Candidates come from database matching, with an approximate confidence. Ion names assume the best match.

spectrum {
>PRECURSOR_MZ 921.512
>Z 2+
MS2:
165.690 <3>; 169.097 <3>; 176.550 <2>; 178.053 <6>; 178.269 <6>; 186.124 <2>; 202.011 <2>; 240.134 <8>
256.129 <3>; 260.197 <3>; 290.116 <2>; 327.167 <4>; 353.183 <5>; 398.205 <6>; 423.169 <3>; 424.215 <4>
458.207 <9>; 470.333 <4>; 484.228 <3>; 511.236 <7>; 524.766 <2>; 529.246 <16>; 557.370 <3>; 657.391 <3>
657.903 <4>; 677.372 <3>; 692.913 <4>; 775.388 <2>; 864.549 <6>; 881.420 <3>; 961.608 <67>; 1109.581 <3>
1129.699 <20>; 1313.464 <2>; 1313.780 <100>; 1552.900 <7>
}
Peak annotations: 260.20 -> y(2) +IK, 470.33 -> y(4) +PI, 557.37 -> y(5) +S, 864.55 -> y(8) +PPI, 961.61 -> y(9) +P, 1129.70 -> y(11) +PA, 1313.78 -> y(13) +PS, 657.39 -> y(13)^2+, 692.91 -> y(14)^2+ +A, 1552.90 -> y(16) +PA, 290.12 -> b(3) +MAS, 458.21 -> b(5) +PA, 529.25 -> b(6) +A, 881.42 -> b(10), 511.24 -> b(6)-18, 169.10 -> PA internal, 240.13 -> PAA internal, 256.13 -> ASP internal, 327.17 -> ASPA internal, 353.18 -> APSP internal
Putative peptide: MASPAAPSPAPPPISPIIK
Confidence: 99%
Theoretical neutral mass: 1841.0121 Da
Intensity explained: 84%
Bonds covered: 9 of 18
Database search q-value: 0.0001
Source protein: Cdc42 effector protein 1 (Cdc42ep1, Q91W92)
Measured neutral mass: 1841.009 Da

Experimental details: The sample comes from Mus musculus. Recorded for this sample: strain: GC-1 spermatogonial cell line; material: cell lysate; genotype: Flag-SENP8 overexpression; extract: anti-Flag immunoprecipitation, in-gel digest. For digestion, trypsin was used. Note that the instrument was Orbitrap Fusion Lumos. Peaks come from MaxQuant's processed lists, in which most multiply charged fragments are given as 1+.